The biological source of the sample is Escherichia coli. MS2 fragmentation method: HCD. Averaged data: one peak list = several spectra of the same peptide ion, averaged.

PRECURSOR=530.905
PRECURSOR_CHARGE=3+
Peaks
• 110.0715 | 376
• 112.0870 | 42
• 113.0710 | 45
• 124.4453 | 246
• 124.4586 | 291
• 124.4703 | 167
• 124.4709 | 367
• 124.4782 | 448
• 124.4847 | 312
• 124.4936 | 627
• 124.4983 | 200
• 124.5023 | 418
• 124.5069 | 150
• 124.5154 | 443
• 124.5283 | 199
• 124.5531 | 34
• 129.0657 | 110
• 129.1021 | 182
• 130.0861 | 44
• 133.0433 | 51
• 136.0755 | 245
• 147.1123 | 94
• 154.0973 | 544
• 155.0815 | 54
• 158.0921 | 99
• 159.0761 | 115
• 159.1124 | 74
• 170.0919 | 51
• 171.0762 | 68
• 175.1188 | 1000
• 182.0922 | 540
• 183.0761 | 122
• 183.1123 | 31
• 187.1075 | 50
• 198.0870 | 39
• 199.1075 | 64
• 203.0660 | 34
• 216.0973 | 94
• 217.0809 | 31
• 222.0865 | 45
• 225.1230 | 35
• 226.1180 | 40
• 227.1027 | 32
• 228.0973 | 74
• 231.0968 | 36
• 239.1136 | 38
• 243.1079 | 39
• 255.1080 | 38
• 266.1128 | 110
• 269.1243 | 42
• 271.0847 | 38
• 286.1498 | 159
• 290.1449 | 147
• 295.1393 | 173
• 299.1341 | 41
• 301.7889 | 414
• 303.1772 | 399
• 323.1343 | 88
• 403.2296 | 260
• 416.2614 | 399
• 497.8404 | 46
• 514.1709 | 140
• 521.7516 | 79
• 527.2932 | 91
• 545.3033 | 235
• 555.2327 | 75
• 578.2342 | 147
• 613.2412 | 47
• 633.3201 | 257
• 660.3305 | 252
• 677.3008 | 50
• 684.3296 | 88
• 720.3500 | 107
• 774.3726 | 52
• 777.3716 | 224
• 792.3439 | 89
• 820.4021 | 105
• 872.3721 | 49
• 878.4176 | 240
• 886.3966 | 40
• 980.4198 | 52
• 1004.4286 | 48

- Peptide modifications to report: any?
  No modifications to list.

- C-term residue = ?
  Arginine (R).

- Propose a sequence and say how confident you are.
  * AGNTGSVDDNDEIQR 0.99

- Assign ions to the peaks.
  175.1188 (y1); 303.1772 (y2); 416.2614 (y3); 545.3033 (y4); 660.3305 (y5); 774.3726 (y6); 1004.4286 (y8); 129.0657 (b2); 243.1079 (b3); 158.0921 (y1-NH3); 286.1498 (y2-NH3); 527.2932 (y4-H2O); 872.3721 (y7-NH3); 112.0870 (R-NH3 immonium)

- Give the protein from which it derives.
  Putative acyl-CoA thioester hydrolase YbhC (ybhC, P46130), residues 385 to 399.

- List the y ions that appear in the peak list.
  y1, y2, y3, y4, y5, y6 and y8.

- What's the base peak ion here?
  It is y1 at m/z 175.1188: the last residue (R), charge 1+.

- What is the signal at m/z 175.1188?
  The m/z 175.1188 peak is y1, meaning the last residue (R), charge 1+.